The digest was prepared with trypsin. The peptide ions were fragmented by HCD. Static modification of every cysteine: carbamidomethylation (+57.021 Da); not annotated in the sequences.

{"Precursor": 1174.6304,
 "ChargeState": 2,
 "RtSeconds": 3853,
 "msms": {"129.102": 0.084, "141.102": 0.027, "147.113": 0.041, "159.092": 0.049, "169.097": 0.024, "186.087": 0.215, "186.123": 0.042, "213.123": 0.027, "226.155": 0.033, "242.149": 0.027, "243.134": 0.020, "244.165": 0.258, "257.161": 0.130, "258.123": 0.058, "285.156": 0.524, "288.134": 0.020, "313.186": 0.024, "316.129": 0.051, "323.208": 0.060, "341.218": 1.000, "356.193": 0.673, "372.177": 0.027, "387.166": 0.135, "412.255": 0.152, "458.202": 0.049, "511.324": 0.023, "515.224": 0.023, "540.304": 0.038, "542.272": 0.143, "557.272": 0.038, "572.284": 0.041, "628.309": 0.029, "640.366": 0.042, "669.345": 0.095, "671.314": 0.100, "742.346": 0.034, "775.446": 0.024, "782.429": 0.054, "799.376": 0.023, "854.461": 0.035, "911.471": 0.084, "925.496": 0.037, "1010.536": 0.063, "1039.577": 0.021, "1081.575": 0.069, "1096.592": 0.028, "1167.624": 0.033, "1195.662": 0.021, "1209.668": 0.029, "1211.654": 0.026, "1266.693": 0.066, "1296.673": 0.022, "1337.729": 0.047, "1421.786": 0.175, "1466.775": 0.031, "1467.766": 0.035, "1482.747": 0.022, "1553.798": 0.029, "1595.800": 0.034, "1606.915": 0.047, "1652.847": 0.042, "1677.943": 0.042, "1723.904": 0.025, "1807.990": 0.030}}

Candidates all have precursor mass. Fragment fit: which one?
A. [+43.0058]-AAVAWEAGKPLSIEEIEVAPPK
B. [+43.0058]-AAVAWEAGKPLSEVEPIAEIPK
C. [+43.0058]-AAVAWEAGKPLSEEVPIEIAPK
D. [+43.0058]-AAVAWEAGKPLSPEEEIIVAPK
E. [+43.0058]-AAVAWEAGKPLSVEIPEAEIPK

Option A.

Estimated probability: 99%
Ions assigned: 129.10 y(1)-H2O, 141.10 internal AP-CO, 147.11 y(1), 159.09 immonium W, 169.10 internal AP, 186.09 b(2), 186.12 internal GK, 226.16 y(2)-H2O, 242.15 internal AVA, 243.13 internal IE, 244.17 y(2), 257.16 a(3), 258.12 internal AW, 285.16 b(3), 288.13 internal WE-CO, 316.13 internal WE, 323.21 y(3)-H2O, 341.22 y(3), 356.19 b(4), 372.18 internal IEE, 387.17 internal AWE, 412.26 y(4), 458.20 internal AWEA, 511.32 y(5), 540.30 internal PLSIE, 542.27 b(5), 640.37 y(6), 669.35 internal PLSIEE, 671.31 b(6), 742.35 b(7), 775.45 y(14)^2+, 799.38 b(8), 1211.65 y(11), 1337.73 b(13), 1421.79 y(13), 1466.78 b(14), 1467.77 b(14) isotope, 1595.80 b(15), 1606.92 y(15), 1677.94 y(16)